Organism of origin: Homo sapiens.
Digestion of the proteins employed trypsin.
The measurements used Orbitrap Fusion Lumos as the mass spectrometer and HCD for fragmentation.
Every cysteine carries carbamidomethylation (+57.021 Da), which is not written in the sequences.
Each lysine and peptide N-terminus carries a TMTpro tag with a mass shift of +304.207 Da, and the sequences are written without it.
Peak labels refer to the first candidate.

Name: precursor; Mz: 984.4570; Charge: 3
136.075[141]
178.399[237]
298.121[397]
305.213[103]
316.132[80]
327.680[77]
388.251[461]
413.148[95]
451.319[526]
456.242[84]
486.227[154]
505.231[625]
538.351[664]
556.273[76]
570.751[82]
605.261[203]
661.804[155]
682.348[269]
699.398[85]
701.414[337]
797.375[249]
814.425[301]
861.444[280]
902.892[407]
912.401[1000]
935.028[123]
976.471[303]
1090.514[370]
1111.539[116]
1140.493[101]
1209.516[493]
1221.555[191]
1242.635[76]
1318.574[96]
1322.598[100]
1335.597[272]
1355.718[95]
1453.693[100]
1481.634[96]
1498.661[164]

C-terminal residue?
Lysine (K)

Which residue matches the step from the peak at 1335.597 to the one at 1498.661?
Spacing 163.064 -> tyrosine (Y), residue mass 163.063.

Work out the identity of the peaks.
  451.319 y1
  538.351 y2
  701.414 y3
  861.444 y4
  976.471 y5
  1090.514 y6
  1221.555 y7
  1335.597 y8
  1498.661 y9
  486.227 b1
  682.348 b3
  797.375 b4
  912.401 b5
  1140.493 b7
  1453.693 b10
  1318.574 y8-17
  1481.634 y9-17
  699.398 b4-98
  814.425 b5-98
  1209.516 b8-18
  1242.635 b9-98
  1322.598 b9-18
  1355.718 b10-98
  298.121 int. PMS-18
  316.132 int. PMS
  136.075 immonium Y
  305.213 tag ion

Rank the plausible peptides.
T(ph)PVDDPMSLLYNMNDCYSK
Estimated confidence: 99%

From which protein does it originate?
DNA-binding protein inhibitor ID-2 (ID2, Q02363), residues 27 to 45.

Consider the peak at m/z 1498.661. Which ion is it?
m/z 1498.661 represents y9, namely the last 9 residues (YNMNDCYSK), charge 1+.